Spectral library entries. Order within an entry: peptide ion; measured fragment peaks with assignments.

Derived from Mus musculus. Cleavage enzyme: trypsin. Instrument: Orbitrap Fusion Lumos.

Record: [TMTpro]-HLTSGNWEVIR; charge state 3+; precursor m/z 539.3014
110.07|62 "immonium H"
120.08|17
136.08|16
158.09|9 "y(1)-NH3"
159.09|32 "immonium W"
175.12|50 "y(1)"
207.64|48
221.64|30 "b(1)++"
230.17|15
271.18|8 "y(2)-NH3"
272.17|10
288.21|8 "y(2)"
299.06|8
301.06|10
302.06|10
305.22|37 "cleaved tag"
316.13|8
323.23|9
363.22|8 "b(4)-H2O++"
376.29|8
387.27|13 "y(3)"
404.29|58
414.28|36 "a(1)"
442.28|100 "b(1)"
451.32|12
516.32|22 "y(4)"
517.37|62
533.33|11
555.36|9 "b(2)"
616.44|23
656.31|13
702.40|18 "y(5)"
771.35|12
873.46|16 "y(7)"
886.36|15
887.37|13
921.55|14
922.56|20
960.50|28 "y(8)"
1061.54|15 "y(9)"
Estimated probability: 0.99

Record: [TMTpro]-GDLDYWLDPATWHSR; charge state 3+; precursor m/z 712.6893
110.07|12 "immonium H"
120.08|3
136.08|41 "immonium Y"
141.10|6 "internal PA-CO"
159.09|100 "immonium W"
169.10|6 "internal PA"
175.12|7 "y(1)"
187.09|5
230.17|6
262.15|5 "y(2)"
270.15|4 "internal PAT"
305.22|4 "cleaved tag"
323.23|4
324.15|4 "internal WH"
382.19|6 "y(3)-NH3"
399.21|7 "y(3)"
428.22|5
451.32|3
477.27|17 "b(2)"
565.29|3
585.29|7 "y(4)"
590.35|6 "b(3)"
686.34|10 "y(5)"
705.38|74 "b(4)"
757.38|8 "y(6)"
758.38|9
837.41|8 "y(7)-NH3"
840.45|12 "a(5)"
854.43|51 "y(7)"
855.43|51 "y(7) isotope"
868.44|32 "b(5)"
969.45|6 "y(8)"
970.45|8
971.47|3
988.60|3
991.61|5
1054.53|4 "b(6)"
1082.55|3 "y(9)"
1083.55|4 "y(9) isotope"
1140.72|5
Estimated probability: 0.99

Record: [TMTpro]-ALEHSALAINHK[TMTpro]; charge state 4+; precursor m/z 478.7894
102.06|5 "immonium E"
110.07|100 "immonium H"
120.08|4
136.08|7
157.13|3 "internal AL-CO"
175.12|5
185.13|3 "internal AL"
225.10|3 "internal HS"
230.17|4
272.16|5 "internal SAL"
294.69|7 "y(2)++"
305.22|8 "cleaved tag"
323.23|2
334.69|5
343.20|5 "y(3)-NH3++"
348.26|3 "a(1)"
351.72|3 "y(3)++"
375.20|2
376.25|18 "b(1)"
378.22|14 "b(4)++"
388.29|5
407.74|4
412.74|13 "b(5)-H2O++"
421.74|14 "b(5)++"
434.26|6
448.25|16 "b(6)-H2O++"
451.32|23 "y(1)"
457.26|17 "b(6)++"
489.34|18 "b(2)"
503.35|5
504.79|3 "b(7)-H2O++"
513.80|9 "b(7)++"
540.31|4 "b(8)-H2O++"
549.32|5 "b(8)++"
588.39|10
590.39|5 "a(3)"
618.38|31 "b(3)"
681.41|2
685.40|2 "y(3)-NH3"
702.43|4 "y(3)"
Estimated probability: 0.99

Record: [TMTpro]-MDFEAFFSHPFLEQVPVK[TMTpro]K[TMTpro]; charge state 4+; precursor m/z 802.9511
110.07|100 "immonium H"
120.08|71 "immonium F"
136.08|9
197.11|8
217.14|15 "internal PF-CO"
230.17|19
245.13|19 "internal PF"
258.11|8 "internal EQ"
305.22|12 "cleaved tag"
323.23|6
358.22|9 "internal PFL"
388.29|9
436.26|7 "b(1)"
449.72|6
451.32|18 "y(1)"
504.29|7
540.38|39 "y(4)++"
551.28|17 "b(2)"
615.31|7
698.36|14 "b(3)"
704.42|8
714.38|8 "internal PFLEQV"
718.46|7 "y(7)++"
775.52|8
797.41|8
827.40|26 "b(4)"
848.54|6 "y(9)++"
850.58|7
870.43|8
898.44|49 "b(5)"
918.62|7
923.63|15
924.63|26
952.47|8
1045.50|23 "b(6)"
1079.74|33 "y(4)"
1192.58|8 "b(7)"
1261.59|15 "b(8)-H2O"
1279.60|11 "b(8)"
1280.59|8
Estimated probability: 0.99